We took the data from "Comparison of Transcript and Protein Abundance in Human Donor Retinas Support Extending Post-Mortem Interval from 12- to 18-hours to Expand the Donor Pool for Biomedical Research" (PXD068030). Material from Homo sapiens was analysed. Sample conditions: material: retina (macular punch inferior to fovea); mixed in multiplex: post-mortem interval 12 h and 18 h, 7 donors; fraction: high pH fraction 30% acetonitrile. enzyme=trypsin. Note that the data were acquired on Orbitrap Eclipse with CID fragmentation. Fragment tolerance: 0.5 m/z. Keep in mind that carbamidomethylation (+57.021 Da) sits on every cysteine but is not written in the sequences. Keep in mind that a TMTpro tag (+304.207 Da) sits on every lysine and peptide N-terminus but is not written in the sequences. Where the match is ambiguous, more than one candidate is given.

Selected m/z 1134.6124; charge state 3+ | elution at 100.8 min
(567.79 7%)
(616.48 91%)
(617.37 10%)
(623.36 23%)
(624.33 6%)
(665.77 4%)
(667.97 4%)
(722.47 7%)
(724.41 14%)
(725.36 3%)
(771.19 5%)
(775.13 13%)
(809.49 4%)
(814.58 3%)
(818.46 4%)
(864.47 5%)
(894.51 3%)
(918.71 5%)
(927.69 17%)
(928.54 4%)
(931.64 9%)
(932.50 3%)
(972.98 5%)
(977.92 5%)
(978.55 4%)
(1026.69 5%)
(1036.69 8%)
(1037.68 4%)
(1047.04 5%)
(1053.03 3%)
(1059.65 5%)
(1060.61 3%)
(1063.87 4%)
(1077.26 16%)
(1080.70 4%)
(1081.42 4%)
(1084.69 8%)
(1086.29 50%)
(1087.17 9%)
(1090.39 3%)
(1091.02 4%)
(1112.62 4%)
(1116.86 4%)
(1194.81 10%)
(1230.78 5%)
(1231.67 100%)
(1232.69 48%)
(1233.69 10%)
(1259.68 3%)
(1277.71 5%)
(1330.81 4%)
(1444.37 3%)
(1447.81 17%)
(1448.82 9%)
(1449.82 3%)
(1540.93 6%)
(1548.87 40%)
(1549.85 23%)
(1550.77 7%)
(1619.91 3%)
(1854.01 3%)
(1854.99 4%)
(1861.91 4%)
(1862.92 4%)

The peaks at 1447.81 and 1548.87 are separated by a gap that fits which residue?
A gap of 101.06 fits threonine (T), residue mass 101.05.

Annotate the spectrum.
| m/z | ion |
|---|---|
| 1231.67 | y9 |
| 616.48 | y9 2+ |
| 1086.29 | b18 2+ |
| 1232.69 | y9 M+1 |
| 1548.87 | b12 |
| 1549.85 | b12 M+1 |
| 1447.81 | b11 |
| 927.69 | y15 2+ |
| 1077.26 | b18-H2O 2+ |
| 724.41 | b11 2+ |
| 775.13 | b12 2+ |
| 931.64 | b6 or b15 2+ |
| 1448.82 | b11 M+1 |
| 1036.69 | b17 2+ |
| 722.47 | y4 |
| 1540.93 | y12 |
| 1277.71 | b9 |
| 1059.65 | b7 |
| 1854.99 | y15 M+1 |
| 1861.91 | b15 |
| 1330.81 | y10 |
| 818.46 | b5 |
| 809.49 | y5 |
| 1862.92 | b15 M+1 |
| 1854.01 | y15 |
| 1060.61 | b7 M+1 |
| 1259.68 | b9-H2O |

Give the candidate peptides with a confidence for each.
EAEALLQSMGLTPESPIVPPPMSPSSK [confident]

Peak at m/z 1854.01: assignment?
The ion y15 accounts for m/z 1854.01: the last 15 residues (PESPIVPPPMSPSSK), charge 1+.

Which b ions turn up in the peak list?
b5, b7, b9, b11, b12, b15, b17 and b18.

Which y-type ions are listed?
y4, y5, y9, y10, y12 and y15.